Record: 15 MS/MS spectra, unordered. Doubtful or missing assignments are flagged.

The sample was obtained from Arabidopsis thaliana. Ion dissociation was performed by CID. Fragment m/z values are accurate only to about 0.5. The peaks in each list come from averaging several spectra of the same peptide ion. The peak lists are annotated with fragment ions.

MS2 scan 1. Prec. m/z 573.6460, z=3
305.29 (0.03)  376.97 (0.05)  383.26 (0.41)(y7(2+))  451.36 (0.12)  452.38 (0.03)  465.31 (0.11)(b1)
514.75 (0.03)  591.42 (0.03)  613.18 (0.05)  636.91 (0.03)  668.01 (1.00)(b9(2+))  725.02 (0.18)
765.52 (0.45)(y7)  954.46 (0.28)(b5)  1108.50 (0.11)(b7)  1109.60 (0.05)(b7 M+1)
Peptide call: (itraq8)-C(cam)LC(cam)TDPGLLLPR (strong)
Calculated mass: 1717.9162 Da

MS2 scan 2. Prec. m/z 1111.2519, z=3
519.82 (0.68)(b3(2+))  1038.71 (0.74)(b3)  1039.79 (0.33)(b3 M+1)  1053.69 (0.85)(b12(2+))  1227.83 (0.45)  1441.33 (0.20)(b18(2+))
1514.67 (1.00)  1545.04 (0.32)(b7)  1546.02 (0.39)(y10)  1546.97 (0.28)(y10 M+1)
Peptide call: (itraq8)-WK(itraq8)DLVFFQNGMMEPWFESK(itraq8) (strong)
Calculated mass: 3330.7338 Da

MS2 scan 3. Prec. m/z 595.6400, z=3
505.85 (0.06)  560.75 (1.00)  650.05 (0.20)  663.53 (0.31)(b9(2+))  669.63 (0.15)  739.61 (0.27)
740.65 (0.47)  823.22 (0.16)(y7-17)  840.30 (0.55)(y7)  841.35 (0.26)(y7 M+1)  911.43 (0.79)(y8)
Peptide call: (itraq8)-TALHFAC(cam)GYGEVR (strong)
Calculated mass: 1783.8982 Da

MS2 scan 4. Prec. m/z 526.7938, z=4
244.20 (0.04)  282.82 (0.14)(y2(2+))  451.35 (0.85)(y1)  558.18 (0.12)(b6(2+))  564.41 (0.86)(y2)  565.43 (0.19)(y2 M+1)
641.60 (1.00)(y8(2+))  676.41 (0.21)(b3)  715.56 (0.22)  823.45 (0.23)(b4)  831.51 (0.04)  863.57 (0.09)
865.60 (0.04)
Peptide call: (itraq8)-QDQFYETNPLLK(itraq8) (strong)
Calculated mass: 2103.1462 Da

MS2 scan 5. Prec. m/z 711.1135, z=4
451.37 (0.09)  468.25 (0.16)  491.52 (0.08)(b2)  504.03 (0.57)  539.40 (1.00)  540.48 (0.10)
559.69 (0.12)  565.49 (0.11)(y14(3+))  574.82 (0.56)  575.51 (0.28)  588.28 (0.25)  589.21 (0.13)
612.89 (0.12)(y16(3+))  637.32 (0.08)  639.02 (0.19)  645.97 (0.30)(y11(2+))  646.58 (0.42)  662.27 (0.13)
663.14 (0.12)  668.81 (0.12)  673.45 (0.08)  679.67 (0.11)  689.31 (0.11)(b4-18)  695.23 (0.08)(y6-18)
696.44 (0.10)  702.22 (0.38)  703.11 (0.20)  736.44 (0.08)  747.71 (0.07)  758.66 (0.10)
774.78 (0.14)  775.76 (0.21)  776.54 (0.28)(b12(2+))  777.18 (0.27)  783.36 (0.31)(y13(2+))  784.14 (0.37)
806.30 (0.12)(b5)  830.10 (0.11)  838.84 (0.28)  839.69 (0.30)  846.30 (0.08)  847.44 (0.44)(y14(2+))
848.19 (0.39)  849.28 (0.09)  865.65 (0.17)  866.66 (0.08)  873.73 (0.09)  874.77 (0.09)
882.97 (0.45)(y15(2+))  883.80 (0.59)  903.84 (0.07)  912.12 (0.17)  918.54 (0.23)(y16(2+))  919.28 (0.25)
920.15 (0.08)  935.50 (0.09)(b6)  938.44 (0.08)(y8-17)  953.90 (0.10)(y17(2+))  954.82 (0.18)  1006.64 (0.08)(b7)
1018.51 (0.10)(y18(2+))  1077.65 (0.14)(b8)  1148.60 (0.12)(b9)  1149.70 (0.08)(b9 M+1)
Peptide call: (itraq8)-SVSEVEAAAQQFN(deam)GYELDGRPLR (strong)
Calculated mass: 2840.4248 Da

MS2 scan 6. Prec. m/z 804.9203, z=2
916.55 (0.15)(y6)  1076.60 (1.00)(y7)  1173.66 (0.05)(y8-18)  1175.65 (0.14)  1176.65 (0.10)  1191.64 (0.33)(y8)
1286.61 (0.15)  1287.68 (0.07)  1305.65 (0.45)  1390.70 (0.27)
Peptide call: (itraq8)-LDC(cam)GGGYMK(itraq8) (strong)
Calculated mass: 1607.8261 Da

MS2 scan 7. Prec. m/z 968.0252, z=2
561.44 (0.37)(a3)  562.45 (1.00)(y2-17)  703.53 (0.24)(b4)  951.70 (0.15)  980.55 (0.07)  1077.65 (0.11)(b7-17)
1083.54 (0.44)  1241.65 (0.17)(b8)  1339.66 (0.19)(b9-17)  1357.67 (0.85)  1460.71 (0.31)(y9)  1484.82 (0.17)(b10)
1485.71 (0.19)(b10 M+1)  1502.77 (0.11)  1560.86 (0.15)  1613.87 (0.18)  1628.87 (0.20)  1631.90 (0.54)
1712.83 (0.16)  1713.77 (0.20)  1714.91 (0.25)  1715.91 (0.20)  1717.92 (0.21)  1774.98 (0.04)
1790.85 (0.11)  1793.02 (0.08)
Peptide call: (itraq8)-AVNNLYDFDQK(itraq8) (strong)
Calculated mass: 1934.0359 Da

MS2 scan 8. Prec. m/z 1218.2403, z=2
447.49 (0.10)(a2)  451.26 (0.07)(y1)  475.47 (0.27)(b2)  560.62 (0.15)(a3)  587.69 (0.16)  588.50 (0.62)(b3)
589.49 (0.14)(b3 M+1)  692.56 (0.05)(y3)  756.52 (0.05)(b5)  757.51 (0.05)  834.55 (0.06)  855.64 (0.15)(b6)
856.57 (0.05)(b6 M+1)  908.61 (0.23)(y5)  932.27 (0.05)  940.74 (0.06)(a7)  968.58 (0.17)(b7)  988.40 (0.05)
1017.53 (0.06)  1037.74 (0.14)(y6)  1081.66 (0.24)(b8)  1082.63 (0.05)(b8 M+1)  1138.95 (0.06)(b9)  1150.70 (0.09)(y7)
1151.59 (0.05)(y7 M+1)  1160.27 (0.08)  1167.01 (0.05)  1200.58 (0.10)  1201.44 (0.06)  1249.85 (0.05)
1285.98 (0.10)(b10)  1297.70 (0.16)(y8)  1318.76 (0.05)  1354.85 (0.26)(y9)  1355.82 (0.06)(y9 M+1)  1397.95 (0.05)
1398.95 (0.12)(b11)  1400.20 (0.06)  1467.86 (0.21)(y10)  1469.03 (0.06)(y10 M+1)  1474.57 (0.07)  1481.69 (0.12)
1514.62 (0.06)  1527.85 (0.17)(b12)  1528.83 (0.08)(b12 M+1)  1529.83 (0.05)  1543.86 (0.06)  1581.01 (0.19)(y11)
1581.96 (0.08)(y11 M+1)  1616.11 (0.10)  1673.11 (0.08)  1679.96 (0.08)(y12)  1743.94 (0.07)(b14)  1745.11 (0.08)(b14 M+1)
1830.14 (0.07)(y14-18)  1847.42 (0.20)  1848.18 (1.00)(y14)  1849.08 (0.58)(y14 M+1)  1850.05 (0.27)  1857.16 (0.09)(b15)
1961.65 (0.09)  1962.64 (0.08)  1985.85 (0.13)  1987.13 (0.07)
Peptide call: (itraq8)-GLIPAVILGFLESELQK(itraq8) (very strong)
Calculated mass: 2434.4661 Da

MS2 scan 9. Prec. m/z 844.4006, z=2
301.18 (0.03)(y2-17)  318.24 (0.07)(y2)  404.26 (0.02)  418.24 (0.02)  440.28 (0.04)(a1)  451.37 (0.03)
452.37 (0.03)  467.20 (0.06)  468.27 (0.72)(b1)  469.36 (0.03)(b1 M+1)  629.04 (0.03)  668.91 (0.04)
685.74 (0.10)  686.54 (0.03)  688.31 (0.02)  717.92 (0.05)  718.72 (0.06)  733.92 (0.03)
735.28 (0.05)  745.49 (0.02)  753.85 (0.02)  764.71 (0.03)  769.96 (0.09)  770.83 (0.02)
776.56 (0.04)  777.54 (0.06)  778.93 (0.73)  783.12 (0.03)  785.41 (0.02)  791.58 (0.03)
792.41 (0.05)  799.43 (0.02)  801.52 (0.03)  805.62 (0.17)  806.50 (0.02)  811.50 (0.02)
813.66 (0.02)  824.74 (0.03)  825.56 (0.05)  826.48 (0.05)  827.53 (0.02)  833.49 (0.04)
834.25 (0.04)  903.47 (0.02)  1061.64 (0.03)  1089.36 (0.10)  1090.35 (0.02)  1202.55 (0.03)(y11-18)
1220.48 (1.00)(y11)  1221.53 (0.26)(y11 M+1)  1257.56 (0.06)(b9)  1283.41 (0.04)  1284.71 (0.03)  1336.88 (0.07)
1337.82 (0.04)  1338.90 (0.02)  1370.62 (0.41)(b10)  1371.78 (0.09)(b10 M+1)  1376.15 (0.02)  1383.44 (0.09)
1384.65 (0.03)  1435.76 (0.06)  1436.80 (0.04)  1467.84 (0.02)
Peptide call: (itraq8)-YPGGDC(cam)TSDIWI (strong)
Calculated mass: 1686.7866 Da

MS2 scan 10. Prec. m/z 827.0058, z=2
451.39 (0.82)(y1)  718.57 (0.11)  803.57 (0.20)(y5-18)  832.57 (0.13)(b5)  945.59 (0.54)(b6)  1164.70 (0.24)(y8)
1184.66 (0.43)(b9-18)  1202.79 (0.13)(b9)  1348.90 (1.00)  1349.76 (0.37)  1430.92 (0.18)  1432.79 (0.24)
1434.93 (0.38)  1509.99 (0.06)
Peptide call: (itraq8)-LADIDIGTVK(itraq8) (strong)
Calculated mass: 1651.9970 Da

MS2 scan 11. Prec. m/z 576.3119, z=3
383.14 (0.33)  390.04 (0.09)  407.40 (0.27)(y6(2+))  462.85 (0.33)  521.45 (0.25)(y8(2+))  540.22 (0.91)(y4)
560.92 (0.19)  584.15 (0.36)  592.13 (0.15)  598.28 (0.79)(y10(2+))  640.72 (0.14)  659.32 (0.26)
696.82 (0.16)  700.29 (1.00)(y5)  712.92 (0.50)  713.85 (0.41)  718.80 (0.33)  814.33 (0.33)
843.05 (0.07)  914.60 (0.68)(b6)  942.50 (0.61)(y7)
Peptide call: (itraq8)-NLPGVELC(cam)HVER (very strong)
Calculated mass: 1725.9139 Da

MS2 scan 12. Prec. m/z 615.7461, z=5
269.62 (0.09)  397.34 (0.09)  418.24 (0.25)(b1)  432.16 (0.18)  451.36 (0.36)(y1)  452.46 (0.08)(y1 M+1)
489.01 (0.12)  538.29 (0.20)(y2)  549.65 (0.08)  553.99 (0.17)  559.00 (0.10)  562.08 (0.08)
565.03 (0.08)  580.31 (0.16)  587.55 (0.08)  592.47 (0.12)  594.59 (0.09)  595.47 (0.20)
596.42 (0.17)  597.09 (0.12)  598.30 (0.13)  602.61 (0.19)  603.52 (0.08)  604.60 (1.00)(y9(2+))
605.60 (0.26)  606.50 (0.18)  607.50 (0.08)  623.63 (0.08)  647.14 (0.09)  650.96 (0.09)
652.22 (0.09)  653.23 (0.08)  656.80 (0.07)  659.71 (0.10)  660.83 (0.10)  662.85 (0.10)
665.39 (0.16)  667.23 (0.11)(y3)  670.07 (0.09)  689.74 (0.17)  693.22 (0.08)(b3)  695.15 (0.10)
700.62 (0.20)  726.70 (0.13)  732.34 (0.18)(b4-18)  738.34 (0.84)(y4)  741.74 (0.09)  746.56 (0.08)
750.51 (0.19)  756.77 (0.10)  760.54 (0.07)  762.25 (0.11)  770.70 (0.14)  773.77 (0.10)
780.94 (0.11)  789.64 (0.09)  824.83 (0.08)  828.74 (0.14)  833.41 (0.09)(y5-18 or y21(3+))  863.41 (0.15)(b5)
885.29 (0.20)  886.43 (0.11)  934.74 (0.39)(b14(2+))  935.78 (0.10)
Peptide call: (itraq8)-IC(cam)DGILNLLDSHLVPTASLAESK(itraq8) (very strong)
Calculated mass: 3073.6943 Da

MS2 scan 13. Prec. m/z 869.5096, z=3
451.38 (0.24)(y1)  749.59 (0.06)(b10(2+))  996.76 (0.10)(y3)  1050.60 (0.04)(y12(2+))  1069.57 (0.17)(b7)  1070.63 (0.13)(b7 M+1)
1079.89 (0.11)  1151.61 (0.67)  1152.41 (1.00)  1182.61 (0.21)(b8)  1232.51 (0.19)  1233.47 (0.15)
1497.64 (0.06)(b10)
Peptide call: (itraq8)-MAQYAAELWELLK(itraq8)K(itraq8) (strong)
Calculated mass: 2605.5070 Da

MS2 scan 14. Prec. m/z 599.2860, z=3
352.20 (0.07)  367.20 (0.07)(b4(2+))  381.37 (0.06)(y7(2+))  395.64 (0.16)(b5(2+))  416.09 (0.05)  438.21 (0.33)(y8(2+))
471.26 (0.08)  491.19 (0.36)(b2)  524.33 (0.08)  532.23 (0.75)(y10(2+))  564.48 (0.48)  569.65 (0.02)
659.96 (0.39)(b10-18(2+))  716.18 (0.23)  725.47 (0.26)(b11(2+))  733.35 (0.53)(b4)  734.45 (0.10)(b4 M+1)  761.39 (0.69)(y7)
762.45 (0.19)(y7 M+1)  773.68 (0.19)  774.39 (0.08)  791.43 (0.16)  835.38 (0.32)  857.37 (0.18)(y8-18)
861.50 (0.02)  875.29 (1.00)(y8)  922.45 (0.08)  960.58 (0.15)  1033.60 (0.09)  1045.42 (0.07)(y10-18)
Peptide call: (itraq8)-DAIEGMNGQ(deam)DLDGR (weak) / (itraq8)-DAIEGMN(deam)GQDLDGR (very weak)
The peaks do not settle the modification site.

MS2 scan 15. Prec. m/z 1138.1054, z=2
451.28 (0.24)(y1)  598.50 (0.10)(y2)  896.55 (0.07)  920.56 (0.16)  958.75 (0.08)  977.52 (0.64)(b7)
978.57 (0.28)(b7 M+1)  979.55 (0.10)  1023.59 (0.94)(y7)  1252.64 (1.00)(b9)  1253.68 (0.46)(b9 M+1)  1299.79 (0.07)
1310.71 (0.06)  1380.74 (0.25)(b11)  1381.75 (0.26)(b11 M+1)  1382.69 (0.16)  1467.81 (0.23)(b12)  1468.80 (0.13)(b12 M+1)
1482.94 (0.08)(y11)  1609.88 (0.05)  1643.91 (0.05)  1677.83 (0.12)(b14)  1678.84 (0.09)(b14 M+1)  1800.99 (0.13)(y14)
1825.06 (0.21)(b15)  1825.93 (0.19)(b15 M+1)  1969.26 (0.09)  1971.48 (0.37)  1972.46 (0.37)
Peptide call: (itraq8)-GISAC(cam)AIC(cam)DGASPLFK(itraq8) (very strong)
Calculated mass: 2274.1962 Da